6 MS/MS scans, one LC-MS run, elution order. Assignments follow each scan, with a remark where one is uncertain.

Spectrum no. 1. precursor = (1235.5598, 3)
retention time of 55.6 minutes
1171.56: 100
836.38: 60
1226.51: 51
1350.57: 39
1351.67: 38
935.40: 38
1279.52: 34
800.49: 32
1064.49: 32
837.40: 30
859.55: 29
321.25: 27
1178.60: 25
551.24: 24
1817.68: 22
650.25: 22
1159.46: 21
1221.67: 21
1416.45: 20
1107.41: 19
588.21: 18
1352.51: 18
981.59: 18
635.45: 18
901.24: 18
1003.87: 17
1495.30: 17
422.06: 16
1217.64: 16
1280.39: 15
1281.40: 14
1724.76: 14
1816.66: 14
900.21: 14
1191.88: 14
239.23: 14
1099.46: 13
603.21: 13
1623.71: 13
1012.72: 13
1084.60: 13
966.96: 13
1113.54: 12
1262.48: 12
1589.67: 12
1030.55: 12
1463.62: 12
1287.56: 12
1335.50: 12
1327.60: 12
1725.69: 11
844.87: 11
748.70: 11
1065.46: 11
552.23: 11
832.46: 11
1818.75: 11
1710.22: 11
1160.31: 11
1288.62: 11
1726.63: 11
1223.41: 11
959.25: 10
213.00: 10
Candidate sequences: {"THTLTVM[Oxidation]TEEQEDEGVYTC[Carbamidomethyl]IATNEVGEVETSSK via the M+1 peak": "99%"}
Explained intensity: 54%
Backbone bonds with an ion: 21 of 32
Source protein: Titin (TTN, Q8WZ42)
Identified fragments:
1171.56: 100 <?>
836.38: 60 <y8>
1226.51: 51 <?>
1350.57: 39 <y13>
1351.67: 38 <y13 iso1>
935.40: 38 <y9>
1279.52: 34 <y12>
800.49: 32 <b7>
1064.49: 32 <y10>
837.40: 30 <y8 iso1>
859.55: 29 <b15++>
321.25: 27 <y3>
1178.60: 25 <y11>
551.24: 24 <y5>
1817.68: 22 <?>
650.25: 22 <y6>
1159.46: 21 <b10>
1221.67: 21 <?>
1416.45: 20 <b12>
1107.41: 19 <?>
588.21: 18 <?>
1352.51: 18 <?>
981.59: 18 <b17-H2O++>
635.45: 18 <?>
901.24: 18 <b8>
1003.87: 17 <?>
1495.30: 17 <?>
422.06: 16 <y4>
1217.64: 16 <?>
1280.39: 15 <y12 iso1>
1281.40: 14 <?>
1724.76: 14 <y16>
1816.66: 14 <b16>
900.21: 14 <?>
1191.88: 14 <?>
239.23: 14 <?>
1099.46: 13 <?>
603.21: 13 <?>
1623.71: 13 <y15>
1012.72: 13 <?>
1084.60: 13 <?>
966.96: 13 <?>
1113.54: 12 <?>
1262.48: 12 <y12-NH3>
1589.67: 12 <?>
1030.55: 12 <b9>
1463.62: 12 <y14>
1287.56: 12 <b11>
1335.50: 12 <?>
1327.60: 12 <?>
1725.69: 11 <y16 iso1>
844.87: 11 <?>
748.70: 11 <?>
1065.46: 11 <y10 iso1>
552.23: 11 <y5 iso1>
832.46: 11 <?>
1818.75: 11 <?>
1710.22: 11 <?>
1160.31: 11 <b10 iso1>
1288.62: 11 <b11 iso1>
1726.63: 11 <?>
1223.41: 11 <?>
959.25: 10 <?>
213.00: 10 <?>

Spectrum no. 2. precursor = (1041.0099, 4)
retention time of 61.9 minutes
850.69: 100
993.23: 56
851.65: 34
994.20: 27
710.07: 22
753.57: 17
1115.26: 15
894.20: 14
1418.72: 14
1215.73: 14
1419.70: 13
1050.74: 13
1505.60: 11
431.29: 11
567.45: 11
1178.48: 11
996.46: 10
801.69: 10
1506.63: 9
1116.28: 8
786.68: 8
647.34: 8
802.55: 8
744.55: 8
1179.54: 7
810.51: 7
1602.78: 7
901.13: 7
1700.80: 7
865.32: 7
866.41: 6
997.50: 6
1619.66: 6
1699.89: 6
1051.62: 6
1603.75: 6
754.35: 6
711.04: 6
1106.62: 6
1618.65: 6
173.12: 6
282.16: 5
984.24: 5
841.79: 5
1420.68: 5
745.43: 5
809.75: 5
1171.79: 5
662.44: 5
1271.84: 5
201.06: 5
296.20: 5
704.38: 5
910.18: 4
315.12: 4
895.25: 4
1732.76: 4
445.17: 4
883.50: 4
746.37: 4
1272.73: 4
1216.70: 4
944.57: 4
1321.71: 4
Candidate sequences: {"AEN[Deamidated]EAGVGHPSEPTEILSIEDPTSPPSPPLDLHVTDAGRK": "30%", "AENEAGVGHPSEPTEILSIEDPTSPPSPPLDLHVTDAGRK via the M+1 peak": "10%"}
Identified fragments (best match):
850.69: 100 <y16++>
993.23: 56 <y19++>
851.65: 34 <?>
994.20: 27 <?>
710.07: 22 <y13++>
753.57: 17 <y14++>
1115.26: 15 <y21++>
894.20: 14 <y17++>
1418.72: 14 <y13>
1215.73: 14 <?>
1419.70: 13 <y13 iso1>
1050.74: 13 <y20++>
1505.60: 11 <y14>
431.29: 11 <y4>
567.45: 11 <?>
1178.48: 11 <?>
996.46: 10 <y9>
801.69: 10 <?>
1506.63: 9 <?>
1116.28: 8 <?>
786.68: 8 <?>
647.34: 8 <y6>
802.55: 8 <?>
744.55: 8 <?>
1179.54: 7 <?>
810.51: 7 <?>
1602.78: 7 <?>
901.13: 7 <?>
1700.80: 7 <y16 iso1>
865.32: 7 <?>
866.41: 6 <?>
997.50: 6 <y9 iso1>
1619.66: 6 <b16>
1699.89: 6 <y16>
1051.62: 6 <?>
1603.75: 6 <?>
754.35: 6 <?>
711.04: 6 <?>
1106.62: 6 <?>
1618.65: 6 <?>
173.12: 6 <a2>
282.16: 5 <?>
984.24: 5 <?>
841.79: 5 <?>
1420.68: 5 <?>
745.43: 5 <?>
809.75: 5 <?>
1171.79: 5 <y22++>
662.44: 5 <?>
1271.84: 5 <?>
201.06: 5 <b2>
296.20: 5 <?>
704.38: 5 <?>
910.18: 4 <?>
315.12: 4 <?>
895.25: 4 <?>
1732.76: 4 <b17>
445.17: 4 <b4>
883.50: 4 <y8>
746.37: 4 <?>
1272.73: 4 <?>
1216.70: 4 <?>
944.57: 4 <y18++>
1321.71: 4 <y12>

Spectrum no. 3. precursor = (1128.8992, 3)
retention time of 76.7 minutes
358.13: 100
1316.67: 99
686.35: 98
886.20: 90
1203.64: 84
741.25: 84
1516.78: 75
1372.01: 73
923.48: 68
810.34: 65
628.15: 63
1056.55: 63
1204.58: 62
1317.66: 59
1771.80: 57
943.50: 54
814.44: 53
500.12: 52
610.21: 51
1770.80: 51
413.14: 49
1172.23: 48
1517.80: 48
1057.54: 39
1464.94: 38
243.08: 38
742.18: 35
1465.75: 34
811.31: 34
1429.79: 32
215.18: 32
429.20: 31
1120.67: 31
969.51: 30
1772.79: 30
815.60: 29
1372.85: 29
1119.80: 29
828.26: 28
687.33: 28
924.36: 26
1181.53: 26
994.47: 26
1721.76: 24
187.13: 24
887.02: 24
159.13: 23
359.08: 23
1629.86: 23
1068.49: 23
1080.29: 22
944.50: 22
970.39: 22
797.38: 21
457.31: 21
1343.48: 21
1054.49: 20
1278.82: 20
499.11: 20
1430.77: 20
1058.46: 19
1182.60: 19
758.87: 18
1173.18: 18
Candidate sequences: {"IEDVWGENVALTWTPPKDD[Dehydrated]GNAAITGYTIQK": "20%", "IEDVWGENVALTWTPPKD[Dehydrated]DGNAAITGYTIQK": "20%"}
Identified fragments (best match):
358.13: 100 <b3>
1316.67: 99 <?>
686.35: 98 <?>
886.20: 90 <y17++>
1203.64: 84 <?>
741.25: 84 <?>
1516.78: 75 <?>
1372.01: 73 <y26++>
923.48: 68 <y8>
810.34: 65 <y7>
628.15: 63 <?>
1056.55: 63 <?>
1204.58: 62 <?>
1317.66: 59 <?>
1771.80: 57 <y17 iso1>
943.50: 54 <b8>
814.44: 53 <?>
500.12: 52 <?>
610.21: 51 <?>
1770.80: 51 <y17>
413.14: 49 <?>
1172.23: 48 <y22++>
1517.80: 48 <?>
1057.54: 39 <?>
1464.94: 38 <y27++>
243.08: 38 <b2>
742.18: 35 <?>
1465.75: 34 <?>
811.31: 34 <y7 iso1>
1429.79: 32 <?>
215.18: 32 <a2>
429.20: 31 <?>
1120.67: 31 <?>
969.51: 30 <?>
1772.79: 30 <?>
815.60: 29 <?>
1372.85: 29 <?>
1119.80: 29 <?>
828.26: 28 <?>
687.33: 28 <?>
924.36: 26 <y8 iso1>
1181.53: 26 <?>
994.47: 26 <y9>
1721.76: 24 <?>
187.13: 24 <?>
887.02: 24 <?>
159.13: 23 <Imm-W>
359.08: 23 <b3 iso1>
1629.86: 23 <?>
1068.49: 23 <?>
1080.29: 22 <y20++>
944.50: 22 <b8 iso1>
970.39: 22 <?>
797.38: 21 <?>
457.31: 21 <b4>
1343.48: 21 <y25++>
1054.49: 20 <?>
1278.82: 20 <y24++>
499.11: 20 <?>
1430.77: 20 <?>
1058.46: 19 <?>
1182.60: 19 <?>
758.87: 18 <?>
1173.18: 18 <?>

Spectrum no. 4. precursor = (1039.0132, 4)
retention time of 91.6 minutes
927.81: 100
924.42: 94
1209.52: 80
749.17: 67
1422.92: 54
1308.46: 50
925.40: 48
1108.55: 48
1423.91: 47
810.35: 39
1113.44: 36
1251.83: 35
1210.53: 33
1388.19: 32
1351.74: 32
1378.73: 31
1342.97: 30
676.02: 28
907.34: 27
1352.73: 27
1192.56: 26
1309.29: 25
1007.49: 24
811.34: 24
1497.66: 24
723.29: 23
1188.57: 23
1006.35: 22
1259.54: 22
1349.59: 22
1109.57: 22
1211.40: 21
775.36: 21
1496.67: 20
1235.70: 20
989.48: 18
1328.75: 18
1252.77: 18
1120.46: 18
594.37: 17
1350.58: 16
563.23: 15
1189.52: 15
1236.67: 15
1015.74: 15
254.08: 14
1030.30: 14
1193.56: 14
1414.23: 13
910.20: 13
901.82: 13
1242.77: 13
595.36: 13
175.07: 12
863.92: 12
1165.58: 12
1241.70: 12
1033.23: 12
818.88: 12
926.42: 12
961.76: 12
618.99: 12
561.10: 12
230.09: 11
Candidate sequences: {"AALPSHVVTMLDN[Deamidated]FPTNLHPMSQLSAAVTALNSESNFAR": "20%", "AALPSHVVTMLDNFPTN[Deamidated]LHPMSQLSAAVTALNSESNFAR": "20%", "AALPSHVVTMLDNFPTNLHPMSQLSAAVTALNSESNFAR via the M+1 peak": "20%", "AALPSHVVTMLDNFPTNLHPMSQLSAAVTALN[Deamidated]SESNFAR": "15%"}
Identified fragments (best match):
927.81: 100 <?>
924.42: 94 <y8>
1209.52: 80 <y11>
749.17: 67 <b14++>
1422.92: 54 <b27++>
1308.46: 50 <y12 or b24++>
925.40: 48 <y8 iso1>
1108.55: 48 <y10>
1423.91: 47 <?>
810.35: 39 <y7>
1113.44: 36 <?>
1251.83: 35 <b23++>
1210.53: 33 <y11 iso1>
1388.19: 32 <?>
1351.74: 32 <?>
1378.73: 31 <b26-H2O++>
1342.97: 30 <?>
676.02: 28 <b13++>
907.34: 27 <y8-NH3>
1352.73: 27 <?>
1192.56: 26 <y11-NH3>
1309.29: 25 <?>
1007.49: 24 <b10>
811.34: 24 <y7 iso1>
1497.66: 24 <b14>
723.29: 23 <y6>
1188.57: 23 <b22++>
1006.35: 22 <?>
1259.54: 22 <?>
1349.59: 22 <?>
1109.57: 22 <y10 iso1>
1211.40: 21 <?>
775.36: 21 <b8>
1496.67: 20 <?>
1235.70: 20 <b12>
989.48: 18 <b10-H2O>
1328.75: 18 <y25++>
1252.77: 18 <?>
1120.46: 18 <b11>
594.37: 17 <y5>
1350.58: 16 <?>
563.23: 15 <?>
1189.52: 15 <?>
1236.67: 15 <b12 iso1>
1015.74: 15 <?>
254.08: 14 <y4++>
1030.30: 14 <?>
1193.56: 14 <y11-NH3 iso1>
1414.23: 13 <b27-H2O++>
910.20: 13 <?>
901.82: 13 <b25+++>
1242.77: 13 <?>
595.36: 13 <?>
175.07: 12 <y1>
863.92: 12 <?>
1165.58: 12 <?>
1241.70: 12 <?>
1033.23: 12 <?>
818.88: 12 <?>
926.42: 12 <?>
961.76: 12 <?>
618.99: 12 <?>
561.10: 12 <b11++>
230.09: 11 <?>

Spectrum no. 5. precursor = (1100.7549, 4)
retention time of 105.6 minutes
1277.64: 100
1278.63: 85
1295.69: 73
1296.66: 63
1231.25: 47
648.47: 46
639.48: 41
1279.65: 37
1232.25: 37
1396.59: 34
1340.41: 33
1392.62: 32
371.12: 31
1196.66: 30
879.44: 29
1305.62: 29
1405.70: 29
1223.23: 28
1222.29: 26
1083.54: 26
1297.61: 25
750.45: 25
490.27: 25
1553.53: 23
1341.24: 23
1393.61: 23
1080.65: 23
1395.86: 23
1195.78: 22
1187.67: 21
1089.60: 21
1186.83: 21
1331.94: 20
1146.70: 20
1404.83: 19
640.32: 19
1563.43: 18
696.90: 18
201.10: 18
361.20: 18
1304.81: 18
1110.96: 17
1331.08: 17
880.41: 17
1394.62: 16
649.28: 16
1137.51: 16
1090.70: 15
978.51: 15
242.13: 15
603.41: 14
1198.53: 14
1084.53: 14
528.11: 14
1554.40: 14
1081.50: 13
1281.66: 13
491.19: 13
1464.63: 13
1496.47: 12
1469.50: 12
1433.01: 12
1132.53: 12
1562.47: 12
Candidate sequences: {"LKPESMYETWEDDMDGIHIVAFAEEAD[Dehydrated]PDGFEFLETLK": "30%", "LKPESMYETWEDD[Dehydrated]MDGIHIVAFAEEADPDGFEFLETLK": "15%", "LKPESMYETWED[Dehydrated]DMDGIHIVAFAEEADPDGFEFLETLK": "10%", "LKPESMYETWEDDMD[Dehydrated]GIHIVAFAEEADPDGFEFLETLK": "5%"}
Identified fragments (best match):
1277.64: 100 <y11-H2O>
1278.63: 85 <y11-H2O iso1>
1295.69: 73 <y11>
1296.66: 63 <y11 iso1>
1231.25: 47 <b21++>
648.47: 46 <y11++>
639.48: 41 <?>
1279.65: 37 <?>
1232.25: 37 <?>
1396.59: 34 <?>
1340.41: 33 <b23++>
1392.62: 32 <y12>
371.12: 31 <?>
1196.66: 30 <?>
879.44: 29 <y7>
1305.62: 29 <?>
1405.70: 29 <?>
1223.23: 28 <?>
1222.29: 26 <?>
1083.54: 26 <y9>
1297.61: 25 <?>
750.45: 25 <y6>
490.27: 25 <y4>
1553.53: 23 <b27++>
1341.24: 23 <?>
1393.61: 23 <y12 iso1>
1080.65: 23 <?>
1395.86: 23 <?>
1195.78: 22 <b20++>
1187.67: 21 <?>
1089.60: 21 <b18++>
1186.83: 21 <?>
1331.94: 20 <?>
1146.70: 20 <?>
1404.83: 19 <b24++>
640.32: 19 <?>
1563.43: 18 <?>
696.90: 18 <y12++>
201.10: 18 <?>
361.20: 18 <y3>
1304.81: 18 <b22++>
1110.96: 17 <?>
1331.08: 17 <b23-H2O++>
880.41: 17 <y7 iso1>
1394.62: 16 <?>
649.28: 16 <?>
1137.51: 16 <?>
1090.70: 15 <?>
978.51: 15 <b8>
242.13: 15 <b2>
603.41: 14 <y5>
1198.53: 14 <y10>
1084.53: 14 <y9 iso1>
528.11: 14 <?>
1554.40: 14 <?>
1081.50: 13 <?>
1281.66: 13 <?>
491.19: 13 <?>
1464.63: 13 <?>
1496.47: 12 <?>
1469.50: 12 <b25++>
1433.01: 12 <?>
1132.53: 12 <?>
1562.47: 12 <?>

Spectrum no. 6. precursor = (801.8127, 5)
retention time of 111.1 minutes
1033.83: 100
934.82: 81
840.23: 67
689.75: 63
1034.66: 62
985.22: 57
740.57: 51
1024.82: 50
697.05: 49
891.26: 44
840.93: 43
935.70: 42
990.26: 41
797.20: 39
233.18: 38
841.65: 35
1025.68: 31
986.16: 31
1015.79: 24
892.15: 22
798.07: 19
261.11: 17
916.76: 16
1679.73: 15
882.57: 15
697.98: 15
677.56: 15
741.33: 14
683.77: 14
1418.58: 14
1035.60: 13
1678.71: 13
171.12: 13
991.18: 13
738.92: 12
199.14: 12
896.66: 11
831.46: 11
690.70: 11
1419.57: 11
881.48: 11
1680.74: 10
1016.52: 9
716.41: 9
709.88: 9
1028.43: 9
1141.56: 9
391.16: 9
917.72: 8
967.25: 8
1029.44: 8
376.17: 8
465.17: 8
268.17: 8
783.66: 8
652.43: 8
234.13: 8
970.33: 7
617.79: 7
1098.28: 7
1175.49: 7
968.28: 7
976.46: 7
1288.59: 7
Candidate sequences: {"LFDQFFGEHLLESDLFPTSTSLSPFYLRPPSFLR via the M+1 peak": "90%"}
Explained intensity: 36%
Backbone bonds with an ion: 12 of 33
Source protein: Alpha-crystallin B chain (CRYAB, P02511)
Identified fragments:
1033.83: 100 <y18++>
934.82: 81 <?>
840.23: 67 <y14++ or b14++>
689.75: 63 <?>
1034.66: 62 <?>
985.22: 57 <y8 or y17++>
740.57: 51 <y12++>
1024.82: 50 <?>
697.05: 49 <y11++>
891.26: 44 <y15++>
840.93: 43 <?>
935.70: 42 <?>
990.26: 41 <?>
797.20: 39 <?>
233.18: 38 <a2>
841.65: 35 <?>
1025.68: 31 <?>
986.16: 31 <?>
1015.79: 24 <?>
892.15: 22 <?>
798.07: 19 <?>
261.11: 17 <b2>
916.76: 16 <?>
1679.73: 15 <y14>
882.57: 15 <?>
697.98: 15 <?>
677.56: 15 <?>
741.33: 14 <?>
683.77: 14 <?>
1418.58: 14 <?>
1035.60: 13 <?>
1678.71: 13 <b14>
171.12: 13 <?>
991.18: 13 <?>
738.92: 12 <b12++>
199.14: 12 <?>
896.66: 11 <b15++>
831.46: 11 <?>
690.70: 11 <?>
1419.57: 11 <?>
881.48: 11 <?>
1680.74: 10 <y14 iso1>
1016.52: 9 <?>
716.41: 9 <y6>
709.88: 9 <?>
1028.43: 9 <?>
1141.56: 9 <?>
391.16: 9 <?>
917.72: 8 <?>
967.25: 8 <b8-NH3 or y8-H2O>
1029.44: 8 <?>
376.17: 8 <b3>
465.17: 8 <?>
268.17: 8 <?>
783.66: 8 <?>
652.43: 8 <?>
234.13: 8 <?>
970.33: 7 <b16++>
617.79: 7 <b10++>
1098.28: 7 <?>
1175.49: 7 <?>
968.28: 7 <?>
976.46: 7 <?>
1288.59: 7 <?>

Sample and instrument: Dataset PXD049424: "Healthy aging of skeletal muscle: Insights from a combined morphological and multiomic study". Source species: Homo sapiens. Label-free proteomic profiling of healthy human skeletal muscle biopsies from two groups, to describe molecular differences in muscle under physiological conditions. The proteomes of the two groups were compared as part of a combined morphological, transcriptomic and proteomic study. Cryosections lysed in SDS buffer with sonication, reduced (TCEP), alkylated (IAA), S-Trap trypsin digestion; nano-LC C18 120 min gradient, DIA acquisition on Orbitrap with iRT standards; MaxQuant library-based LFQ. The protein sample was treated with trypsin for digestion. These are HCD spectra acquired on Orbitrap Fusion Lumos. The fragment scans are low resolution (about ±0.5 m/z).